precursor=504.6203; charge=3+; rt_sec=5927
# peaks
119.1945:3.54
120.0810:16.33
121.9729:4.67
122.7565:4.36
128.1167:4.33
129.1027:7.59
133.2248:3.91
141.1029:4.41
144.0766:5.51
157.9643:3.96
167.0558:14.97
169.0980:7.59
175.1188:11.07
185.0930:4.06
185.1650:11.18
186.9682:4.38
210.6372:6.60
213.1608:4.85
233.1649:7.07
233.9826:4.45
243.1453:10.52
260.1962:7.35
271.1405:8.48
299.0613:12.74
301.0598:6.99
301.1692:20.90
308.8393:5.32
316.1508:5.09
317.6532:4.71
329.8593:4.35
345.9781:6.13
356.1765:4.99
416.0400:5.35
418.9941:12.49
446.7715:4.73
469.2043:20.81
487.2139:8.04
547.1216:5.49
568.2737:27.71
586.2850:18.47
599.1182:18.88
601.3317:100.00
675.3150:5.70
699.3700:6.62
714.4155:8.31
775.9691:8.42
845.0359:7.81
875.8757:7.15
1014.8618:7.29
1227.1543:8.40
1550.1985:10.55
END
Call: (+57.02)-NVDTVLVLPSIER
Probability: 70%
Observed mass: 1510.839 Da
Peak assignments:
175.12  y1
601.33  y5
301.17  y5^2+
714.42  y6
271.14  b2
487.21  b4
586.29  b5
699.37  b6
469.20  b4-18
568.27  b5-18
144.08  a1
243.15  a2
185.09  int. PS
185.17  int. VL-28
213.16  int. VL
316.15  int. VDT

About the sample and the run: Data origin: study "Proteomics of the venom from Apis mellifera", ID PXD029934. Derived from Apis mellifera. Sample conditions: material: crude venom. Digestion: trypsin. The experiment used Q Exactive HF-X as its mass spectrometer.